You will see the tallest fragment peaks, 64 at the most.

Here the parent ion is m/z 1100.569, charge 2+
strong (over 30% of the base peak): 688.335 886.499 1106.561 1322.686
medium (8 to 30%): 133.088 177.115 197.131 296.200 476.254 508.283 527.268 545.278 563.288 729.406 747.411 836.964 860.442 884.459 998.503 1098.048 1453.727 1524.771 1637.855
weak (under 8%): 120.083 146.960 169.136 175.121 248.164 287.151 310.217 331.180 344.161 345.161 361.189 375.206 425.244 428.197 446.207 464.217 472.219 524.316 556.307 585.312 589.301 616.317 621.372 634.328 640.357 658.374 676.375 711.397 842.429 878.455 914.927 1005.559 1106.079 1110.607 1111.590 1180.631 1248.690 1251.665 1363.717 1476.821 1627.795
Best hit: GGFTTVIAMPNLNPVPDTAER - very strong
Modifications: none | Formula: C96H154N26O31S | Calculated mass: 2199.0994 Da | Matched intensity: 52% | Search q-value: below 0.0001 | Order taken from the database: G1-T5, P10-N11, P14-V15, P16-D17, A19-E20
Peak labels: [(175.121, "y1"), (375.206, "y3"), (476.254, "y4"), (688.335, "y6"), (884.459, "y8"), (998.503, "y9"), (1111.590, "y10"), (1322.686, "y12"), (1453.727, "y13"), (1524.771, "y14"), (1637.855, "y15"), (464.217, "b5"), (563.288, "b6"), (676.375, "b7"), (747.411, "b8"), (878.455, "b9"), (345.161, "b4-H2O"), (446.207, "b5-H2O"), (545.278, "b6-H2O"), (729.406, "b8-H2O"), (860.442, "b9-H2O"), (169.136, "int PV-CO"), (197.131, "int PV"), (120.083, "Imm-F")]

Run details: Proteolysis: trypsin. Tandem mass spectra were obtained on Q Exactive HF-X by means of HCD fragmentation.